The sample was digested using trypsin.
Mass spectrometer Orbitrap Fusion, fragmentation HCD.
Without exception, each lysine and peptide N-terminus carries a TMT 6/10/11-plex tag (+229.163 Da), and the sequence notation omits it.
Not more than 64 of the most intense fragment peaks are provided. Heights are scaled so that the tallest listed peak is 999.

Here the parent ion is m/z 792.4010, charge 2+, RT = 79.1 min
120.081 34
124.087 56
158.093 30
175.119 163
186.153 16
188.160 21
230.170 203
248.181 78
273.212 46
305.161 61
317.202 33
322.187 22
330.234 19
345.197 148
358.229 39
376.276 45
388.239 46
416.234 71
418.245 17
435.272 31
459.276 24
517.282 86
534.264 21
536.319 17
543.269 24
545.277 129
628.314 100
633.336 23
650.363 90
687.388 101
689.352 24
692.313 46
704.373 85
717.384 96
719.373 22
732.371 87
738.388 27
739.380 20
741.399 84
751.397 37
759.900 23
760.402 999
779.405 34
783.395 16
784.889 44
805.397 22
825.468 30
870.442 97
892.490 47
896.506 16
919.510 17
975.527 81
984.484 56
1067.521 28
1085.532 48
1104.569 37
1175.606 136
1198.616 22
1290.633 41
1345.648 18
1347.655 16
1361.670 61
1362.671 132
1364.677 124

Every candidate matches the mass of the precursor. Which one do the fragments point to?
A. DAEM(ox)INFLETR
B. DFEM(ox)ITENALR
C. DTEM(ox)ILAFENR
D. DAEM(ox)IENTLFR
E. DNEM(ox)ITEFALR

The answer is D. Matched b and y ions per candidate: 8 for A, 2 for B, 2 for C, 12 for D and 2 for E.

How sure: secure
Fragment assignments: 175.119: y1; 322.187: y2; 435.272: y3; 536.319: y4; 650.363: y5; 779.405: y6; 892.490: y7; 345.197: b1; 416.234: b2; 545.277: b3; 692.313: b4; 805.397: b5; 158.093: y1-NH3; 305.161: y2-NH3; 418.245: y3-NH3; 633.336: y5-NH3; 975.527: y8-CH4SO; 1104.569: y9-CH4SO; 1175.606: y10-CH4SO; 628.314: b4-CH4SO; 741.399: b5-CH4SO; 870.442: b6-CH4SO; 984.484: b7-CH4SO; 1085.532: b8-CH4SO; 1198.616: b9-CH4SO; 317.202: a1; 388.239: a2; 517.282: a3; 760.402: precursor-CH4SO++; 783.395: precursor-H2O++; 120.081: F immonium; 230.170: cleaved tag